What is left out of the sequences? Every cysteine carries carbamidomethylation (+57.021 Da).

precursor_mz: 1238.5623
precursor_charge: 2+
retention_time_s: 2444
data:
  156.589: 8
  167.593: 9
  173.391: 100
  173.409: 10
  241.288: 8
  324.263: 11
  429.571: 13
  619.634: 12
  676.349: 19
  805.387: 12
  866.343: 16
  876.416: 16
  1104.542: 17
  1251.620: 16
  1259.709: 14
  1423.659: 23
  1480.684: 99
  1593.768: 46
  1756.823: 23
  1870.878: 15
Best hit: SDQFQNYIGGDFVEAQ[Deamidated]ADETLK
How sure: good, 90%
Elemental formula: C108H158N26O41
Monoisotopic mass: 2475.1078 Da
Precursor error: +0.9 ppm
Matched intensity: 62%
Bonds covered: 10 of 21
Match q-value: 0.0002
Source protein: Gamma-aminobutyraldehyde dehydrogenase (prr, A0A0D8FY51)
Precursor neutral mass: 2475.110 Da
Fragment matches:
y(14)	1480.684
y(15)	1593.768
y(16)	1756.823
y(13)	1423.659
y(6)	676.349
y(10)	1104.542
b(7)-NH3	866.343
y(11)	1251.620
y(8)	876.416
y(17)	1870.878
y(7)	805.387

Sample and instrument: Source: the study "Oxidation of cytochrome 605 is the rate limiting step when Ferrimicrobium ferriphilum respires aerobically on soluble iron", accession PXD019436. Organism: Ferrimicrobium acidiphilum DSM 19497. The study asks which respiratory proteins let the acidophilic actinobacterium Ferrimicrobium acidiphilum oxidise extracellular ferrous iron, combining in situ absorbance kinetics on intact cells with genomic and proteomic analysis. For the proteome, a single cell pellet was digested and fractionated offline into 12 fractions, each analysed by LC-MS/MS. Experimental condition: run type: fraction series; strain: DSM 19497; material: cells; fraction: basic reverse phase fraction 06. Digestion enzyme: trypsin. For these measurements the instrument was Orbitrap Fusion and fragmentation was done by HCD.